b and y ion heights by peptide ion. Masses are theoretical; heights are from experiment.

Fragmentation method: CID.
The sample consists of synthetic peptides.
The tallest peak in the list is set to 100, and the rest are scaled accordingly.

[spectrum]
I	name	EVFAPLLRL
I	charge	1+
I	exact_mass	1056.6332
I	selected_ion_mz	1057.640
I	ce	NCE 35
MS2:
376.187|1 <b(3)+>; 401.287|4 <y(3)+>; 447.224|2 <b(4)+>; 514.371|2 <y(4)+>; 544.277|3 <b(5)+>; 611.424|24 <y(5)+>; 657.361|6 <b(6)+>; 682.461|11 <y(6)+>; 770.445|5 <b(7)+>; 829.529|6 <y(7)+>;
926.546|77 <b(8)+>; 928.598|100 <y(8)+>

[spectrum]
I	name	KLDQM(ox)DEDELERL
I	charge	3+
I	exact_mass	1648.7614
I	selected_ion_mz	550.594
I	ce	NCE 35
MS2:
242.186|5 <b(2)+>; 243.140|2 <b(4)++>; 265.668|8 <y(4)++>; 288.203|19 <y(2)+>; 316.657|3 <b(5)++>; 330.190|6 <y(5)++>; 357.213|5 <b(3)+>; 374.171|7 <b(6)++>; 387.703|16 <y(6)++>; 417.246|100 <y(3)+>;
438.692|28 <b(7)++>; 452.225|3 <y(7)++>; 485.272|46 <b(4)+>; 496.205|42 <b(8)++>; 530.330|69 <y(4)+>; 560.727|48 <b(9)++>; 583.256|3 <y(9)++>; 617.269|87 <b(10)++>; 632.307|6 <b(5)+>; 647.285|3 <y(10)++>;
659.372|22 <y(5)+>; 681.790|21 <b(11)++>; 704.798|4 <y(11)++>; 747.334|8 <b(6)+>; 759.841|88 <b(12)++>; 761.341|18 <y(12)++>; 774.399|23 <y(6)+>; 876.377|17 <b(7)+>; 903.442|3 <y(7)+>; 991.404|11 <b(8)+>;
1120.446|13 <b(9)+>

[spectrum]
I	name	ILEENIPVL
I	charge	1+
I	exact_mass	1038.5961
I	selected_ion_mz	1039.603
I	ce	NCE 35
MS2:
328.223|2 <y(3)+>; 356.218|1 <b(3)+>; 441.307|4 <y(4)+>; 485.261|2 <b(4)+>; 555.350|1 <y(5)+>; 599.304|15 <b(5)+>; 684.393|11 <y(6)+>; 712.388|100 <b(6)+>; 809.440|2 <b(7)+>; 813.435|1 <y(7)+>;
908.509|22 <b(8)+>

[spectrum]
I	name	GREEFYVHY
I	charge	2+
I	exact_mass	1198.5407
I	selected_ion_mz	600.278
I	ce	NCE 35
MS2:
319.140|27 <y(2)+>; 418.208|4 <y(3)+>; 441.211|2 <b(7)++>; 472.215|4 <b(4)+>; 509.741|91 <b(8)++>; 581.272|2 <y(4)+>; 619.283|3 <b(5)+>; 728.340|3 <y(5)+>; 782.347|14 <b(6)+>; 881.415|100 <b(7)+>;
986.425|1 <y(7)+>; 1018.474|2 <b(8)+>

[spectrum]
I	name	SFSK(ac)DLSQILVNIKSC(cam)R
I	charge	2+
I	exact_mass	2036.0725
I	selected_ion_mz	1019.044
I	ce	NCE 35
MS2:
335.150|3 <y(2)+>; 422.182|24 <y(3)+>; 468.227|3 <b(8)++>; 550.277|31 <y(4)+>; 551.824|6 <y(9)++>; 581.311|1 <b(10)++>; 607.272|10 <b(5)+>; 663.361|18 <y(5)+>; 687.867|1 <b(12)++>; 715.911|10 <y(12)++>;
720.356|8 <b(6)+>; 744.409|2 <b(13)++>; 773.424|6 <y(13)++>; 777.404|100 <y(6)+>; 807.388|1 <b(7)+>; 808.456|2 <b(14)++>; 858.477|7 <y(14)++>; 876.472|56 <y(7)+>; 901.993|33 <y(15)++>; 931.988|3 <b(16)++>;
935.447|10 <b(8)+>; 975.527|13 <y(16)++>; 989.556|80 <y(8)+>; 1048.531|12 <b(9)+>; 1102.640|45 <y(9)+>; 1161.615|11 <b(10)+>; 1230.699|23 <y(10)+>; 1260.683|10 <b(11)+>; 1317.731|37 <y(11)+>; 1374.726|5 <b(12)+>;
1430.815|25 <y(12)+>; 1487.810|17 <b(13)+>; 1545.842|11 <y(13)+>; 1615.905|2 <b(14)+>; 1715.947|1 <y(14)+>; 1802.979|2 <y(15)+>; 1862.968|1 <b(16)+>

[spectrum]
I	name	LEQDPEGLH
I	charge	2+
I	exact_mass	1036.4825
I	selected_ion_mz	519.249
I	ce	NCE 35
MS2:
156.077|4 <y(1)+>; 243.134|56 <b(2)+>; 269.161|2 <y(2)+>; 276.642|11 <y(5)++>; 326.182|14 <y(3)+>; 371.193|20 <b(3)+>; 398.185|51 <y(7)++>; 455.225|6 <y(4)+>; 462.707|19 <y(8)++>; 486.219|50 <b(4)+>;
552.278|83 <y(5)+>; 583.272|2 <b(5)+>; 667.305|55 <y(6)+>; 712.315|4 <b(6)+>; 795.363|100 <y(7)+>; 882.420|7 <b(8)+>; 924.406|5 <y(8)+>